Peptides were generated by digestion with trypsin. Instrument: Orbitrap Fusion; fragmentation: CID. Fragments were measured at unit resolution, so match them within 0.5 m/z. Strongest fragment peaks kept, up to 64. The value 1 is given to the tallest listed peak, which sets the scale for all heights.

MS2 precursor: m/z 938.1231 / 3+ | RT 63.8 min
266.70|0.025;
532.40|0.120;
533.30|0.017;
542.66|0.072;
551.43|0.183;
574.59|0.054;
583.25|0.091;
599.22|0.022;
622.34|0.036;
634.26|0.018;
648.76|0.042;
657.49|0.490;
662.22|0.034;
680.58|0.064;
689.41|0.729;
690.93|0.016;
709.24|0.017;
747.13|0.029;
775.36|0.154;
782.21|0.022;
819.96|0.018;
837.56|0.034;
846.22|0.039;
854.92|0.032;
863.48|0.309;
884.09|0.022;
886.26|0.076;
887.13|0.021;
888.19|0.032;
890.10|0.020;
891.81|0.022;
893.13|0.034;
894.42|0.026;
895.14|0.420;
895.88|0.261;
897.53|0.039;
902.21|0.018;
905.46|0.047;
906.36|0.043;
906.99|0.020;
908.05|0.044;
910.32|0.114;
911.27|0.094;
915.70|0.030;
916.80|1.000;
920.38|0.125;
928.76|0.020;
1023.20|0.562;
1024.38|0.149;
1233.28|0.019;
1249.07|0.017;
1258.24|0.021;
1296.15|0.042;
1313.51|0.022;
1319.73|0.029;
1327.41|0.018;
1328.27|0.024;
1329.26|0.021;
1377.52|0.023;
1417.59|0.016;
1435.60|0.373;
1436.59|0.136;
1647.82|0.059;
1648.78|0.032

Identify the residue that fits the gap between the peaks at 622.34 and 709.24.
Peak-to-peak difference 86.90; matches serine (S), residue mass 87.03.

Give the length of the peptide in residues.
21 residues.

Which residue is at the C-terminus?
R, arginine.

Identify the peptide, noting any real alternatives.
(+229.16)-SFSASQADPLSDPDQM(+15.99)NEDK(+229.16)R
Match probability: 99%

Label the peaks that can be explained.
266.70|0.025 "y2(2+)";
532.40|0.120 "y2";
533.30|0.017 "?";
542.66|0.072 "?";
551.43|0.183 "b3";
574.59|0.054 "?";
583.25|0.091 "y7(2+)";
599.22|0.022 "?";
622.34|0.036 "b4";
634.26|0.018 "?";
648.76|0.042 "?";
657.49|0.490 "?";
662.22|0.034 "?";
680.58|0.064 "?";
689.41|0.729 "y9(2+)";
690.93|0.016 "?";
709.24|0.017 "b5";
747.13|0.029 "y10(2+)";
775.36|0.154 "?";
782.21|0.022 "?";
819.96|0.018 "?";
837.56|0.034 "b6";
846.22|0.039 "?";
854.92|0.032 "?";
863.48|0.309 "?";
884.09|0.022 "?";
886.26|0.076 "?";
887.13|0.021 "?";
888.19|0.032 "?";
890.10|0.020 "?";
891.81|0.022 "?";
893.13|0.034 "?";
894.42|0.026 "?";
895.14|0.420 "y13(2+)";
895.88|0.261 "?";
897.53|0.039 "?";
902.21|0.018 "?";
905.46|0.047 "?";
906.36|0.043 "?";
906.99|0.020 "?";
908.05|0.044 "?";
910.32|0.114 "?";
911.27|0.094 "?";
915.70|0.030 "?";
916.80|1.000 "?";
920.38|0.125 "?";
928.76|0.020 "?";
1023.20|0.562 "b8";
1024.38|0.149 "b8 13C";
1233.28|0.019 "?";
1249.07|0.017 "?";
1258.24|0.021 "?";
1296.15|0.042 "?";
1313.51|0.022 "?";
1319.73|0.029 "b20(2+)";
1327.41|0.018 "?";
1328.27|0.024 "?";
1329.26|0.021 "?";
1377.52|0.023 "y9";
1417.59|0.016 "?";
1435.60|0.373 "b12";
1436.59|0.136 "b12 13C";
1647.82|0.059 "b14";
1648.78|0.032 "b14 13C"

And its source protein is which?
Pro-glucagon (GCG, P01275), residues 32 to 52.